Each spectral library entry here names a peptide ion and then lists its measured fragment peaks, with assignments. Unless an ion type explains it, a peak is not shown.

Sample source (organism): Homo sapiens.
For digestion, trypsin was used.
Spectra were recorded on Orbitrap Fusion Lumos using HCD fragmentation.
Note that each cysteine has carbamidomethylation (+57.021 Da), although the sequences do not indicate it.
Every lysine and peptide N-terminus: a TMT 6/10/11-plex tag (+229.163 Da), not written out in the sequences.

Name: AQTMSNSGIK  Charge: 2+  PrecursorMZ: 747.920
pic 230.169 intensité 100 "intact tag"
pic 273.211 intensité 20 "a1"
pic 301.207 intensité 36 "b1"
pic 376.276 intensité 52 "y1"
pic 401.271 intensité 11 "a2"
pic 429.265 intensité 39 "b2"
pic 489.359 intensité 9 "y2"
pic 502.318 intensité 14 "a3"
pic 530.312 intensité 29 "b3"
pic 546.382 intensité 24 "y3"
pic 633.412 intensité 13 "y4"
pic 661.351 intensité 27 "b4"
pic 738.921 intensité 14 "precursor-H2O²⁺"
pic 739.405 intensité 17 "precursor-NH3²⁺"
pic 834.481 intensité 42 "y6"
pic 862.423 intensité 21 "b6"
pic 949.464 intensité 15 "b7"
pic 965.518 intensité 20 "y7"
pic 1006.476 intensité 23 "b8"
pic 1066.564 intensité 14 "y8"
pic 1119.552 intensité 12 "b9"
pic 1194.617 intensité 17 "y9"
ID confidence: almost certain

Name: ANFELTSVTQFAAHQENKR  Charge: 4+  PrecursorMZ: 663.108
pic 110.071 intensité 18 "immonium H"
pic 120.081 intensité 18 "immonium F"
pic 175.119 intensité 15 "y1"
pic 230.113 intensité 8 "int(TQ)"
pic 230.170 intensité 47 "intact tag"
pic 415.251 intensité 18 "b2"
pic 520.794 intensité 18 "y6²⁺"
pic 534.326 intensité 7 "a3"
pic 556.314 intensité 21 "y7²⁺"
pic 562.319 intensité 32 "b3"
pic 591.831 intensité 42 "y8²⁺"
pic 665.365 intensité 65 "y9²⁺"
pic 691.361 intensité 100 "b4"
pic 720.391 intensité 9 "y10-H2O²⁺"
pic 720.884 intensité 19 "y10-NH3²⁺"
pic 729.395 intensité 29 "y10²⁺"
pic 758.438 intensité 6 "y4-NH3"
pic 771.405 intensité 8 "y11-NH3²⁺"
pic 779.917 intensité 81 "y11²⁺"
pic 804.444 intensité 35 "b5"
pic 829.452 intensité 22 "y12²⁺"
pic 864.454 intensité 6 "y13-NH3²⁺"
pic 872.970 intensité 22 "y13²⁺"
pic 886.494 intensité 6 "y5-NH3"
pic 887.482 intensité 10 "b6-H2O"
pic 905.489 intensité 20 "b6"
pic 923.490 intensité 15 "y14²⁺"
pic 974.513 intensité 23 "b7-H2O"
pic 992.523 intensité 18 "b7"
pic 1040.573 intensité 7 "y6"
pic 1111.613 intensité 7 "y7"
ID confidence: almost certain